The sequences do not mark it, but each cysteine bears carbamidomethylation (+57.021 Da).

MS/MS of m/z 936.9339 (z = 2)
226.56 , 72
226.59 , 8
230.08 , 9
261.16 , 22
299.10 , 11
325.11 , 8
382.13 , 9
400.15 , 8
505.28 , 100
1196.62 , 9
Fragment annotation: 261.16 y2 | 505.28 y4 | 1196.62 y11 | 230.08 b2
Assignment: DNCTWGTTVYAVPFNK (0.90)
Modifications: only the fixed ones
Formula: C84H121N21O26S
Calculated mass: 1871.8512 Da
Precursor mass error: +1.1 ppm
Protein match: Carbohydrate ABC transporter substrate-binding protein, CUT1 family (SAMN02745226_01350, A0A1M7SYG6)
Organism: Fervidobacterium gondwanense
Precursor neutral mass: 1871.853 Da
Order taken from the database: D1-N2, C3-W5, G6-V12, P13-F14, N15-K16

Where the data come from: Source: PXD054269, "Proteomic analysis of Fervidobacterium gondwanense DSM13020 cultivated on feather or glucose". The sample comes from Fervidobacterium gondwanense DSM 13020. Sample details: strain: DSM 13020; genome: CP126501. Digest: trypsin. Source instrument: Orbitrap Exploris 480.